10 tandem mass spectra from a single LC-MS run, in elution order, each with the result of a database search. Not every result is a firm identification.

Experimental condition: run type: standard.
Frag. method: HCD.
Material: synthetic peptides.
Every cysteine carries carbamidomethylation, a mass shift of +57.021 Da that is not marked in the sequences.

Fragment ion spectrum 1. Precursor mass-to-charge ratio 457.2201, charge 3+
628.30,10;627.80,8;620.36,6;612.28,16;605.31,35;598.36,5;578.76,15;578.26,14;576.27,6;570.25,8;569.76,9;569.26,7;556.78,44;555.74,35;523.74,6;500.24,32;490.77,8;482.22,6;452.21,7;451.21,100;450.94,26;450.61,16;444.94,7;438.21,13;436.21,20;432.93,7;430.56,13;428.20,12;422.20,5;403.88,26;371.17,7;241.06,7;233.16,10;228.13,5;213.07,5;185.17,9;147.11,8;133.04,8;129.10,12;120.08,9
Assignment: CPIQRPCPGER 90%
PTMs: only the fixed ones
Fragment matches: prec-H2O+++ (451.21), y9++ (556.78), y10++ (605.31), y8++ (500.24), y10+++ (403.88), y7++ (436.21), a1 (133.04), b3 (371.17)

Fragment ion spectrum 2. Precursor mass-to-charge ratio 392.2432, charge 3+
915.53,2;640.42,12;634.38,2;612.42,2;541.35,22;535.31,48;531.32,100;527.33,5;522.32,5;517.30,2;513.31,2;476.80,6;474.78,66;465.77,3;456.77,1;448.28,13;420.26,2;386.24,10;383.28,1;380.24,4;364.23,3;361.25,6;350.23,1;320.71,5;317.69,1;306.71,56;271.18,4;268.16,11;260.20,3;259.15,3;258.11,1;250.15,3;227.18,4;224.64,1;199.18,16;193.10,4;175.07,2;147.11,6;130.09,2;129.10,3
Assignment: LIRTGVSSTIK 99%
PTMs: none
Fragment matches: y10++ (531.32), y9++ (474.78), y5 (535.31), b5 (541.35), a2 (199.18), y4 (448.28), b6 (640.42), y5++ (268.16), prec-H2O+++ (386.24), y1 (147.11), y3 (361.25), b6++ (320.71), y10-H2O++ (522.32), b5++ (271.18), b2 (227.18), b7++ (364.23), y9-H2O++ (465.77), y1-H2O (129.10), y2 (260.20), y5-H2O++ (259.15), y1-NH3 (130.09), y5-H2O (517.30), b9 (915.53), y6 (634.38), a6 (612.42), int SS (175.07), b3 (383.28), y6++ (317.69), y4++ (224.64)

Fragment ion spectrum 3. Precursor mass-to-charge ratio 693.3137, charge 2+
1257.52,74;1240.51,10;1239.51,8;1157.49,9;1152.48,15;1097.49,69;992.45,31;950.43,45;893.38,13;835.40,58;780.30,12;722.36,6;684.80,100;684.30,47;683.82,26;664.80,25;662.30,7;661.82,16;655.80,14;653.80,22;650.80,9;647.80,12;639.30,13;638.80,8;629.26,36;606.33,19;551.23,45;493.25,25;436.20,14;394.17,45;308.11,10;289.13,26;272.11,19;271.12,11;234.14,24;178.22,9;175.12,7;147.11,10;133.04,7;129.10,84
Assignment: KCFDNDIVCSK 99%
PTMs: only the fixed ones
Fragment matches: prec-NH3++ (684.80), y1-H2O (129.10), y10 (1257.52), y9 (1097.49), y7 (835.40), prec-H2O++ (684.30), y8 (950.43), y3 (394.17), b4 (551.23), y10++ (629.26), b8 (992.45), b2 (289.13), y4 (493.25), y2 (234.14), y5 (606.33), b2-NH3 (272.11), b9 (1152.48), b3 (436.20), b7 (893.38), b6 (780.30), b2-H2O (271.12), int CF (308.11), y1 (147.11), b10 M+1 (1240.51), b10 (1239.51), imm. C(cam) (133.04)

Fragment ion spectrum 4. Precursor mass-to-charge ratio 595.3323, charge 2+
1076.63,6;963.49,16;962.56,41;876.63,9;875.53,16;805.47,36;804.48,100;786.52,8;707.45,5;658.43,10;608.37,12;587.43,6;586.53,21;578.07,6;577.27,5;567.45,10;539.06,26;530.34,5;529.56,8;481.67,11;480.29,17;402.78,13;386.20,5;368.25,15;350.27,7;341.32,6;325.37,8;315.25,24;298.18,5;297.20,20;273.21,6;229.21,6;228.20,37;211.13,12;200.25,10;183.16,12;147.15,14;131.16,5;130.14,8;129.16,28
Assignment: LNSAPVKGFEK 60%; something unlisted 40%
Fragment matches: b4 (386.20)

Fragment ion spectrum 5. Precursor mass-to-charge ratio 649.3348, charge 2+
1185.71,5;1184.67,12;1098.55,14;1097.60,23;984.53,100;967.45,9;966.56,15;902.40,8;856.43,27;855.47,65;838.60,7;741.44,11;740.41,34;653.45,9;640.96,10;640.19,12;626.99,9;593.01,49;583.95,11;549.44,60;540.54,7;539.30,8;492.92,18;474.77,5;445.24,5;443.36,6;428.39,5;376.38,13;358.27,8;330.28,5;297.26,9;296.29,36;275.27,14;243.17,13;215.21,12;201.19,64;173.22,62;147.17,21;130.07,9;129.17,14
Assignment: LSIEDSNYTKK 60%; something unlisted 40%
Fragment matches: y8-NH3 (967.45)

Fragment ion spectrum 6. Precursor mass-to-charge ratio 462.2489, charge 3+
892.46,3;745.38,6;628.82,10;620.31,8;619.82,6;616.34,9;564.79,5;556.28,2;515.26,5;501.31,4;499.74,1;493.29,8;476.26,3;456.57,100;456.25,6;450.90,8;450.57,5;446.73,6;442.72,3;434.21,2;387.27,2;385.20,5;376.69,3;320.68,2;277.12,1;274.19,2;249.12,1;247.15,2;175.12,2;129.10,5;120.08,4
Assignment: KQVHFEDNLVR 99%
PTMs: none
Fragment matches: prec-NH3+++ (456.57), y10++ (628.82), y5 (616.34), b4 (493.29), y10-NH3++ (620.31), y6 (745.38), y7++ (446.73), y10-H2O++ (619.82), prec-H2O+++ (456.25), b6++ (385.20), y9++ (564.79), y8++ (515.26), b2-H2O++ (120.08), y4 (501.31), b7++ (442.72), y7 (892.46), b6-NH3++ (376.69), b4-NH3 (476.26), y1 (175.12), b9++ (556.28), b5++ (320.68), b4++ (247.15), y2 (274.19), y3 (387.27), b7-NH3++ (434.21), b8++ (499.74), int FE (277.12), int FE-CO (249.12)

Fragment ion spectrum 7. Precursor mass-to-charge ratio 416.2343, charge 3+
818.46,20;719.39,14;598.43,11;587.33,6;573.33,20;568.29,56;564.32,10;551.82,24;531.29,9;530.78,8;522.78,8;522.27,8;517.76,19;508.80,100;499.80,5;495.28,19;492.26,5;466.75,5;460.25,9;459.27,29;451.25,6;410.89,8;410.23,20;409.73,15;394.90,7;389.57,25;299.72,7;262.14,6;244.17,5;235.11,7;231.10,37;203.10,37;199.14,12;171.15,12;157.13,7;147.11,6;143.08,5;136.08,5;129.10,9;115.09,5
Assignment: TEVVVSIKEDK 99%
PTMs: none
Fragment matches: y9++ (508.80), a2 (203.10), b2 (231.10), y8++ (459.27), prec-H2O+++ (410.23), y10++ (573.33), y7 (818.46), y7++ (409.73), y6 (719.39), int VV (199.14), int VV-CO (171.15), y10-H2O++ (564.32), y1-H2O (129.10), y2 (262.14), y1 (147.11), y9-H2O++ (499.80)

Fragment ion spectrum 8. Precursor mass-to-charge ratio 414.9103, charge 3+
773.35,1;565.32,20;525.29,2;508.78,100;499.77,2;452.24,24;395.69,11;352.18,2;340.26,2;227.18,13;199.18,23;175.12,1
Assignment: LLLLSGEEGRR 99%
PTMs: none
Fragment matches: y9++ (508.78), y8++ (452.24), a2 (199.18), y10++ (565.32), b2 (227.18), y7++ (395.69), y6++ (352.18), b3 (340.26), y9-H2O++ (499.77), y1 (175.12), y7-NH3 (773.35)

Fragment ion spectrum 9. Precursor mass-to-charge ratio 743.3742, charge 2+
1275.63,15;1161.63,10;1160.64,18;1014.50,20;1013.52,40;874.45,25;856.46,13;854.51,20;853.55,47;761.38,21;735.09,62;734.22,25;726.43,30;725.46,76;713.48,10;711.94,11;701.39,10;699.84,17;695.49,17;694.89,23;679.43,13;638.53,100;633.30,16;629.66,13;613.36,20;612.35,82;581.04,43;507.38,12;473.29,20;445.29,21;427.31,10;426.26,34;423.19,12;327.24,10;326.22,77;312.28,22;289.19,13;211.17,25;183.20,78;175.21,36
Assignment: PIDFCKIWNHR 90%
PTMs: only the fixed ones
Fragment matches: y7 (1013.52), b7 (874.45), b6 (761.38), y9 (1275.63)

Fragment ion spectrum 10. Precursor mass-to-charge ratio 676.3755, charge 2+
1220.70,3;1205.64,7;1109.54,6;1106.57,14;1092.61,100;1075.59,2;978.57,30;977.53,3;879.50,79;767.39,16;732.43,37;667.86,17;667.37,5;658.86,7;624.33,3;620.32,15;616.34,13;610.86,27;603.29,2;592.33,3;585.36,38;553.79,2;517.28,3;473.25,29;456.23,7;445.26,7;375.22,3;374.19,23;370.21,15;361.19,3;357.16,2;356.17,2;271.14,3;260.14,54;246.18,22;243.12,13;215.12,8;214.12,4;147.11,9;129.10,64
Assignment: MKNVFFPLEVK 99%
PTMs: none
Fragment matches: y9 (1092.61), y7 (879.50), y1-H2O (129.10), b2 (260.14), y5 (585.36), y6 (732.43), y8 (978.57), b4 (473.25), y10++ (610.86), b3 (374.19), y2 (246.18), prec-NH3++ (667.86), b6 (767.39), b5 (620.32), b9 (1106.57), b2-NH3 (243.12), y1 (147.11), b10 (1205.64), a4 (445.26), b4-NH3 (456.23), prec-H2O++ (667.37), int NV (214.12), int NVF (361.19), y10 (1220.70), y3 (375.22), b8 (977.53), a5 (592.33), y9-NH3 (1075.59), b9++ (553.79), b3-NH3 (357.16), b5-NH3 (603.29), b3-H2O (356.17)